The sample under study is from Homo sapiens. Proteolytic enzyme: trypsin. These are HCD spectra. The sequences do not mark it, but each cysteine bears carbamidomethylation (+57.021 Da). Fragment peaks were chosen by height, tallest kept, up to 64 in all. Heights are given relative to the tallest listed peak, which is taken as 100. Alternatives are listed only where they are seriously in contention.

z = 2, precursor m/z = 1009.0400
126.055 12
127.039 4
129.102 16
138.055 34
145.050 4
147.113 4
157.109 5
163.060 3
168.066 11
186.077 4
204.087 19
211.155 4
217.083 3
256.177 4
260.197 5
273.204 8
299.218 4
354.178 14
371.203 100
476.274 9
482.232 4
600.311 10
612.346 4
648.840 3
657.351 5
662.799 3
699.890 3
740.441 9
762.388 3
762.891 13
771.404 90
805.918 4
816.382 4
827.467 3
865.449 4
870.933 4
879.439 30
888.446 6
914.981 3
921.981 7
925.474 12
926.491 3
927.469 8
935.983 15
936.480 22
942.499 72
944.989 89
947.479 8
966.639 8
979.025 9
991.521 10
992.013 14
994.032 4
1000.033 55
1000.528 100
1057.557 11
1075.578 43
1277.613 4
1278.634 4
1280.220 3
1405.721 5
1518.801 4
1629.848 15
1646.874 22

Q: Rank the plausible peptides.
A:
  RVDQLKSDQSRLDSELK (0.99)

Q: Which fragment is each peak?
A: [(129.102, "y1-H2O"), (147.113, "y1"), (217.083, "int SE"), (256.177, "b2"), (260.197, "y2"), (354.178, "b3-NH3"), (371.203, "b3"), (476.274, "y4"), (482.232, "b4-NH3"), (612.346, "b5"), (648.840, "b11-NH3^2"), (657.351, "b11^2"), (740.441, "b6"), (762.388, "b13-H2O^2"), (762.891, "b13-NH3^2"), (771.404, "b13^2"), (805.918, "b14-H2O^2"), (827.467, "b7"), (870.933, "b15-NH3^2"), (879.439, "b15^2"), (921.981, "y16-H2O^2"), (925.474, "b8-NH3"), (927.469, "b16-NH3^2"), (935.983, "b16^2"), (936.480, "b16^2 13C"), (942.499, "b8"), (1000.033, "prec-H2O^2"), (1000.528, "prec-NH3^2"), (1057.557, "y9-H2O"), (1075.578, "y9"), (1277.613, "y11"), (1405.721, "y12"), (1518.801, "y13"), (1629.848, "y14-NH3"), (1646.874, "y14")]

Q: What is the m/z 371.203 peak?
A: Assignment for m/z 371.203: b3, i.e. the first 3 residues (RVD), charge 1+.

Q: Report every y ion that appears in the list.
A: y1, y2, y4, y9, y11, y12, y13 and y14.